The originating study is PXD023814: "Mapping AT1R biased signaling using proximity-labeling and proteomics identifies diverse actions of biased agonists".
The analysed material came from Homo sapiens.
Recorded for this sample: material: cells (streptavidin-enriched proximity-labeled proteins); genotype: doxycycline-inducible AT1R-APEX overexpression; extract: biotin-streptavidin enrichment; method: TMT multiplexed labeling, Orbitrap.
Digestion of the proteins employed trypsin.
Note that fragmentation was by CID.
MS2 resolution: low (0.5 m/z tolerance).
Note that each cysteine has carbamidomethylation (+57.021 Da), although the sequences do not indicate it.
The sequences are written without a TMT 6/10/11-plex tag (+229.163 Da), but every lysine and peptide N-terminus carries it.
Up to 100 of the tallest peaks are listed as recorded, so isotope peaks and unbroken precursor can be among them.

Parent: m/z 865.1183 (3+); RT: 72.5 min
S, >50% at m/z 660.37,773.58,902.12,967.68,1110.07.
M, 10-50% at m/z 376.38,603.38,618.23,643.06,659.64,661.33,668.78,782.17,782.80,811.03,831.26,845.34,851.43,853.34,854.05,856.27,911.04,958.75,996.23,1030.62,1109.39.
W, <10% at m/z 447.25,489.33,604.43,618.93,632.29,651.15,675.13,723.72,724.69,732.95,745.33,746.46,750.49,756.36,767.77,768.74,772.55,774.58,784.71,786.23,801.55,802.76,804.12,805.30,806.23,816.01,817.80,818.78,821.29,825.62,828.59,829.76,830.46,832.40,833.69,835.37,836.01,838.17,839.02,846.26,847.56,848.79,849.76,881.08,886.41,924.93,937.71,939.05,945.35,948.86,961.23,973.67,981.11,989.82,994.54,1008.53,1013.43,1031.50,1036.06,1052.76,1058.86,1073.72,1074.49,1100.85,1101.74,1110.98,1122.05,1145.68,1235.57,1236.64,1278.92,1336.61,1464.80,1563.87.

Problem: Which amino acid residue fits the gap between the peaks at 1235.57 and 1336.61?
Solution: The gap amounts to 101.04; the matching residue is threonine (T) at residue mass 101.05.

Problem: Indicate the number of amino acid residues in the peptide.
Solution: Peptide length = 19 residues.

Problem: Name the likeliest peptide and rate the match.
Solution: EDEM(ox)EENLTQVGSILGNLK
Confidence in the match: 0.99

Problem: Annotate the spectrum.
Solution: 376.38: y1, 489.33: y2, 603.38: y3 or b3, 660.37: y4, 661.33: y4 M+1, 668.78: b9++, 732.95: b10++, 750.49: b4, 773.58: y5, 774.58: y5 M+1, 782.80: b11++, 811.03: b12++, 845.34: b13-H2O++, 851.43: a5, 902.12: b14-H2O++, 911.04: b14++, 958.75: b15-H2O++, 967.68: b15++, 973.67: y7, 996.23: y16++ or b16++, 1008.53: b6, 1030.62: y8, 1031.50: y8 M+1, 1109.39: b18++, 1235.57: b8, 1236.64: b8 M+1, 1336.61: b9, 1464.80: b10, 1563.87: b11